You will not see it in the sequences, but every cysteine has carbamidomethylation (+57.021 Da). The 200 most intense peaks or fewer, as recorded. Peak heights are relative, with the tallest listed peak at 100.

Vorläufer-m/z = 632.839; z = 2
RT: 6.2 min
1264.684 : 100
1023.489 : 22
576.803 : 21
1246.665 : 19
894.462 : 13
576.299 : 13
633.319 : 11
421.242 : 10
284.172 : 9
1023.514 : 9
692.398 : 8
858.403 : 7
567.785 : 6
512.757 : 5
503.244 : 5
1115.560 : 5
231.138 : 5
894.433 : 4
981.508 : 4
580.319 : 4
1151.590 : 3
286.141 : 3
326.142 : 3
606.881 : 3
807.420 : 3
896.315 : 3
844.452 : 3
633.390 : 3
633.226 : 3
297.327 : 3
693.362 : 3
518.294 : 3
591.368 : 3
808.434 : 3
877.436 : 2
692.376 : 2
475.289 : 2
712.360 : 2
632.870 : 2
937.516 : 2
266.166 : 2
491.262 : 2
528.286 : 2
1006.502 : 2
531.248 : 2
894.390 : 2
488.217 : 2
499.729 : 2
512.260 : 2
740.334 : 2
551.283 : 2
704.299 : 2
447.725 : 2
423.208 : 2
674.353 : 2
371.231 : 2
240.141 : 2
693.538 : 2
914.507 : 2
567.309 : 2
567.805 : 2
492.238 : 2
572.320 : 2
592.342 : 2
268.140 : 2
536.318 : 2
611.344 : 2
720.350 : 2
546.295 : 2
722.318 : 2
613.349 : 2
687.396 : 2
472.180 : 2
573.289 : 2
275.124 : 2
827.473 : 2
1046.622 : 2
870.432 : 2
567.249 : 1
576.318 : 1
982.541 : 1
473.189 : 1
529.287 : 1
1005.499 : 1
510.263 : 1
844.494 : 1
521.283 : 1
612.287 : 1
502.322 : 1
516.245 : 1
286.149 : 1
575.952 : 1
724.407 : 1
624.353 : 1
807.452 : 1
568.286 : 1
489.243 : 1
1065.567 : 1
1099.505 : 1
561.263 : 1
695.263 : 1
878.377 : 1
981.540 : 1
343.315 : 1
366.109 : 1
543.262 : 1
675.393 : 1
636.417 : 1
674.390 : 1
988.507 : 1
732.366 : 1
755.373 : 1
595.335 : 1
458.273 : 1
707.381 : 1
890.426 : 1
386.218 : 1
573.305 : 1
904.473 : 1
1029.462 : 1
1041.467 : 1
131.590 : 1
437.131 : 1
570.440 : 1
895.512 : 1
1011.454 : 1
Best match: LKESDTGLHHK - high, 99%
Theoretical neutral mass: 1263.6571 Da
Share of listed intensity explained: 23%
Bond coverage: 8 of 10
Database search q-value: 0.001
What each peak is:
1023.489: y9
576.299: y10(2+)
421.242: y3
284.172: y2
567.785: y10-NH3(2+)
503.244: y9-H2O(2+)
894.433: y8
981.508: b9
1151.590: y10
807.420: y7
844.452: b8
877.436: y8-NH3
692.376: y6
491.262: b9(2+)
551.283: b10-NH3(2+)
447.725: y8(2+)
674.353: b6
371.231: b3
573.289: b5
1005.499: y9-H2O
568.286: y10-NH3(2+) 13C
674.390: y6-H2O

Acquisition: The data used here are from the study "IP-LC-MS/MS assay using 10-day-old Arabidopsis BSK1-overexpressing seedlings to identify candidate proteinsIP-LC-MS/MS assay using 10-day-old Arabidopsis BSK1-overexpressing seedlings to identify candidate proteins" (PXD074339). Sample organism: Arabidopsis thaliana. Sample details: material: seedlings; time: 10 days; extract: anti-GFP immunoprecipitation. The digest was prepared with trypsin. Mass spectrometer timsTOF Pro, fragmentation CID.